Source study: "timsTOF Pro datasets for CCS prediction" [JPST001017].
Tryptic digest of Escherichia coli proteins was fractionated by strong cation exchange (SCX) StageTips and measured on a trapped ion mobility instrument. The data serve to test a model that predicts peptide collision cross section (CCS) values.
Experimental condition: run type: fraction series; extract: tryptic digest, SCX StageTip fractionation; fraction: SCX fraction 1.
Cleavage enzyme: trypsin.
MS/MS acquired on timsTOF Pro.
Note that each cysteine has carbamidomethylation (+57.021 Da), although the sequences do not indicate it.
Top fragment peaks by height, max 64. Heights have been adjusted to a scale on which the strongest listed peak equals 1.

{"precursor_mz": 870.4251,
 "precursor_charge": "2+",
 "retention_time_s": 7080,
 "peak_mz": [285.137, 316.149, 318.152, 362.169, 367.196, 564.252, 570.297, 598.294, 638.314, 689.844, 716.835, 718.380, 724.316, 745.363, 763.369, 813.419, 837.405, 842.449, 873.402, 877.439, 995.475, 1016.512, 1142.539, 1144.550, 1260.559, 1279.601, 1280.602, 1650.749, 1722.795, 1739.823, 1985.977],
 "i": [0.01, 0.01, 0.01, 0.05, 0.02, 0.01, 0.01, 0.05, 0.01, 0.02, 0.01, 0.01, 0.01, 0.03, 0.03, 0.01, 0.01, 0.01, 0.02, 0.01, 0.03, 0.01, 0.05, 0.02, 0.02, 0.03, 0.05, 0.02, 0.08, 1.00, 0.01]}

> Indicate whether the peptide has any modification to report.
The answer is no.

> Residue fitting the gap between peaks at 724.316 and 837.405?
gap=113.089; residue=leucine or isoleucine (L/I); residue mass=113.084

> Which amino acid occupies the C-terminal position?
Residue: lysine (K).

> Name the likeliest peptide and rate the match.
  DVFVHFSAIQNDGYK [high, 99%]

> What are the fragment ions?
parent: 1739.823
b3: 362.169
b5: 598.294
y10: 1142.539
y9: 995.475
y13++: 763.369
y11: 1279.601
b6: 745.363
y3: 367.196
a5: 570.297
y7: 837.405
b9: 1016.512
y6: 724.316

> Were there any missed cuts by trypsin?
None.

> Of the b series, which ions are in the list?
b3, b5, b6 and b9.

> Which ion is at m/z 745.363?
That's b6 at m/z 745.363, in other words the first 6 residues (DVFVHF), charge 1+.